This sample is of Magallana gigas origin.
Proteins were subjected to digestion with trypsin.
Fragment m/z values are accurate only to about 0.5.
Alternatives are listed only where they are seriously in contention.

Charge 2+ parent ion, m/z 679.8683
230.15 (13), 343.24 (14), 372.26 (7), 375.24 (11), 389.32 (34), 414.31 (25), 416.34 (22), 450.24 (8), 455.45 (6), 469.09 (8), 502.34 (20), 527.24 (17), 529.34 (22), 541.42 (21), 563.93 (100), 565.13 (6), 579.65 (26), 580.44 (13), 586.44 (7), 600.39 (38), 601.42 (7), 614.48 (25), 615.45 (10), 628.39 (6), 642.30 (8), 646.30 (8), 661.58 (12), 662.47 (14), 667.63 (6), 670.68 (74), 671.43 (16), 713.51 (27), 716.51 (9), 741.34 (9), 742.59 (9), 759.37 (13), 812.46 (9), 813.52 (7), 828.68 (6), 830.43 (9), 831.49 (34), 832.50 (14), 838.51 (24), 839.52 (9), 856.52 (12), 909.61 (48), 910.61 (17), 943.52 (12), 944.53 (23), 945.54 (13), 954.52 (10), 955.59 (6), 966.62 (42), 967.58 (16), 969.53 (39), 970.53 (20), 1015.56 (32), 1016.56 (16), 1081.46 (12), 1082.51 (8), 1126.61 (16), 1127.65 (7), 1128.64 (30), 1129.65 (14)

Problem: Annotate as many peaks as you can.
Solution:
416.34,y4
529.34,y5
600.39,y6
713.51,y7
909.61,y9
455.45,y9^2
966.62,y10
1126.61,y11
563.93,y11^2
614.48,y12^2
450.24,b4
646.30,b6
759.37,b7
830.43,b8
943.52,b9
628.39,b6-H2O
741.34,b7-H2O
812.46,y8 or b8-H2O
670.68,p-H2O^2
601.42,y6 M+1
910.61,y9 M+1
967.58,y10 M+1
1127.65,y11 M+1

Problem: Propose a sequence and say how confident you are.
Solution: {"MTC[Carbamidomethyl]GPVLALGLAR": "confident, 99%"}